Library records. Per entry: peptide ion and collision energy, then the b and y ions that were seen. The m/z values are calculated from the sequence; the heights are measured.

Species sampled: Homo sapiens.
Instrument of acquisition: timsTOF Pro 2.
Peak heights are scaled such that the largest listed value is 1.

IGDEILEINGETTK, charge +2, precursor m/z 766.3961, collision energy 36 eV
mz 248.1605 abund 0.50 [y2]
mz 286.1397 abund 0.33 [b3]
mz 349.2082 abund 0.38 [y3]
mz 415.1823 abund 0.72 [b4]
mz 528.2664 abund 0.47 [b5]
mz 535.2722 abund 0.27 [y5]
mz 641.3505 abund 0.32 [b6]
mz 649.3151 abund 0.55 [y6]
mz 762.3992 abund 0.23 [y7]
mz 770.3931 abund 0.46 [b7]
mz 883.4771 abund 0.16 [b8]
mz 891.4418 abund 0.44 [y8]
mz 997.5201 abund 0.25 [b9]
mz 1004.5259 abund 1.00 [y9]
mz 1117.6100 abund 0.06 [y10]
mz 1183.5841 abund 0.20 [b11]
mz 1246.6525 abund 0.35 [y11]
mz 1284.6318 abund 0.12 [b12]
mz 1361.6794 abund 0.18 [y12]
mz 1418.7009 abund 0.39 [y13]

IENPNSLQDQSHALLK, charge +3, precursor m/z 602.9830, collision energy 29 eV
mz 243.1339 abund 0.11 [b2]
mz 260.1969 abund 0.04 [y2]
mz 357.1768 abund 0.14 [b3]
mz 373.2809 abund 0.04 [y3]
mz 398.7374 abund 0.11 [y7^2]
mz 444.3181 abund 0.09 [y4]
mz 454.2296 abund 0.05 [b4]
mz 456.2509 abund 0.02 [y8^2]
mz 520.2802 abund 0.08 [y9^2]
mz 576.8222 abund 0.05 [y10^2]
mz 581.3770 abund 0.11 [y5]
mz 620.3383 abund 0.11 [y11^2]
mz 655.3046 abund 0.07 [b6]
mz 668.4090 abund 0.13 [y6]
mz 677.3597 abund 0.09 [y12^2]
mz 725.8860 abund 0.87 [y13^2]
mz 768.3887 abund 0.08 [b7]
mz 774.3761 abund 0.06 [b14^2]
mz 782.9075 abund 1.00 [y14^2]
mz 796.4676 abund 0.14 [y7]
mz 830.9181 abund 0.02 [b15^2]
mz 847.4288 abund 0.22 [y15^2]
mz 896.4472 abund 0.04 [b8]
mz 911.4945 abund 0.04 [y8]
mz 1039.5531 abund 0.06 [y9]
mz 1152.6372 abund 0.01 [y10]
mz 1239.6692 abund 0.06 [y11]
mz 1353.7122 abund 0.02 [y12]
mz 1450.7649 abund 0.01 [y13]

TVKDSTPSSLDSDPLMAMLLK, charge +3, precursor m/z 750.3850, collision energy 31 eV
mz 260.1969 abund 0.38 [y2]
mz 408.7085 abund 0.48 [b8^2]
mz 452.2245 abund 0.33 [b9^2]
mz 458.7715 abund 0.73 [y8^2]
mz 504.3214 abund 0.13 [y4]
mz 508.7666 abund 0.50 [b10^2]
mz 516.2850 abund 0.28 [y9^2]
mz 531.2773 abund 0.42 [b5]
mz 559.8010 abund 0.31 [y10^2]
mz 566.2800 abund 1.00 [b11^2]
mz 575.3585 abund 0.42 [y5]
mz 609.7961 abund 0.69 [b12^2]
mz 632.3250 abund 0.54 [b6]
mz 667.3095 abund 0.48 [b13^2]
mz 673.8566 abund 0.31 [y12^2]
mz 706.3990 abund 0.32 [y6]
mz 715.8359 abund 0.22 [b14^2]
mz 772.3779 abund 0.23 [b15^2]
mz 809.4150 abund 0.67 [y15^2]
mz 816.4098 abund 0.16 [b8]
mz 819.4831 abund 0.35 [y7]
mz 873.4167 abund 0.40 [b17^2]
mz 903.4418 abund 0.57 [b9]
mz 903.4548 abund 0.39 [y17^2]
mz 916.5358 abund 0.35 [y8]
mz 938.9370 abund 0.20 [b18^2]
mz 995.4790 abund 0.17 [b19^2]
mz 1016.5259 abund 0.13 [b10]
mz 1031.5627 abund 0.43 [y9]
mz 1052.0210 abund 0.31 [b20^2]
mz 1118.5948 abund 0.41 [y10]
mz 1131.5529 abund 0.17 [b11]
mz 1233.6217 abund 0.37 [y11]
mz 1333.6118 abund 0.47 [b13]
mz 1433.7378 abund 0.23 [y13]

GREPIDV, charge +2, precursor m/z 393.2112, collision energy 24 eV
mz 214.1299 abund 0.20 [b2]
mz 233.1132 abund 0.34 [y2]
mz 343.1725 abund 0.20 [b3]
mz 440.2252 abund 0.44 [b4]
mz 553.3093 abund 0.95 [b5]
mz 668.3362 abund 1.00 [b6]
mz 728.3937 abund 0.12 [y6]

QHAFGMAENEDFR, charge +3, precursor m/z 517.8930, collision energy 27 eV
mz 219.1108 abund 0.19 [y3^2]
mz 266.1248 abund 0.14 [b2]
mz 322.1874 abund 0.56 [y2]
mz 337.1619 abund 0.12 [b3]
mz 372.1683 abund 0.03 [b7^2]
mz 437.2143 abund 0.26 [y3]
mz 484.2303 abund 0.06 [b4]
mz 541.2518 abund 0.45 [b5]
mz 566.2569 abund 0.43 [y4]
mz 615.7458 abund 0.13 [b11^2]
mz 672.2922 abund 0.45 [b6]
mz 680.2998 abund 1.00 [y5]
mz 712.3066 abund 0.16 [y12^2]
mz 743.3293 abund 0.08 [b7]
mz 809.3424 abund 0.27 [y6]
mz 872.3719 abund 0.13 [b8]
mz 880.3795 abund 0.20 [y7]
mz 986.4149 abund 0.10 [b9]
mz 1068.4415 abund 0.05 [y9]

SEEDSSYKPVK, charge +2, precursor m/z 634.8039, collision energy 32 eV
mz 343.2340 abund 0.80 [y3]
mz 346.1245 abund 0.99 [b3]
mz 461.1514 abund 0.60 [b4]
mz 471.3289 abund 0.49 [y4]
mz 634.3923 abund 0.43 [y5]
mz 635.2155 abund 1.00 [b6]
mz 721.4243 abund 0.70 [y6]
mz 798.2788 abund 0.65 [b7]
mz 808.4564 abund 0.64 [y7]
mz 923.4833 abund 0.55 [y8]
mz 926.3738 abund 0.12 [b8]
mz 1052.5259 abund 0.71 [y9]
mz 1122.4950 abund 0.94 [b10]

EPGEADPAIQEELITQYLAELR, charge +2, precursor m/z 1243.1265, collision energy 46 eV
mz 599.2308 abund 0.91 [b6]
mz 601.3668 abund 0.71 [y5]
mz 764.4301 abund 0.75 [y6]
mz 880.4047 abund 1.00 [b9]
mz 993.5364 abund 0.78 [y8]
mz 1106.6205 abund 0.17 [y9]

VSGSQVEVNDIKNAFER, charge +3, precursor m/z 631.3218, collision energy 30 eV
mz 439.2481 abund 0.46 [y7^2]
mz 451.2299 abund 0.21 [y3]
mz 459.2198 abund 0.61 [b5]
mz 522.2671 abund 0.05 [y4]
mz 553.7831 abund 0.31 [y9^2]
mz 558.2882 abund 0.39 [b6]
mz 603.3173 abund 0.40 [y10^2]
mz 636.3100 abund 0.42 [y5]
mz 667.8386 abund 0.69 [y11^2]
mz 687.3308 abund 0.21 [b7]
mz 717.3728 abund 0.48 [y12^2]
mz 764.4050 abund 0.28 [y6]
mz 781.4021 abund 0.50 [y13^2]
mz 824.9181 abund 0.25 [y14^2]
mz 853.4288 abund 1.00 [y15^2]
mz 877.4890 abund 0.17 [y7]
mz 896.9448 abund 0.95 [y16^2]
mz 992.5160 abund 0.13 [y8]
mz 1015.4691 abund 0.16 [b10]
mz 1106.5588 abund 0.10 [y9]
mz 1205.6273 abund 0.13 [y10]
mz 1334.6699 abund 0.23 [y11]

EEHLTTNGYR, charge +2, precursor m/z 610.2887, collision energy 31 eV
mz 395.2037 abund 0.25 [y3]
mz 396.1514 abund 0.31 [b3]
mz 509.2354 abund 0.05 [b4]
mz 509.2467 abund 0.32 [y4]
mz 610.2831 abund 0.38 [b5]
mz 610.2944 abund 1.00 [y5]
mz 711.3308 abund 0.18 [b6]
mz 711.3420 abund 0.24 [y6]

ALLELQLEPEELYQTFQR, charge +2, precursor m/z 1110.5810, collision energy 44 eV
mz 303.1775 abund 0.91 [y2]
mz 427.2551 abund 0.60 [b4]
mz 450.2459 abund 0.51 [y3]
mz 540.3392 abund 0.56 [b5]
mz 551.2936 abund 0.58 [y4]
mz 668.3978 abund 1.00 [b6]
mz 679.3522 abund 0.45 [y5]
mz 781.4818 abund 0.33 [b7]
mz 842.4155 abund 0.33 [y6]
mz 910.5244 abund 0.92 [b8]
mz 955.4996 abund 0.29 [y7]
mz 1265.6624 abund 0.43 [b11]
mz 1310.6376 abund 0.27 [y10]
mz 1439.6802 abund 0.41 [y11]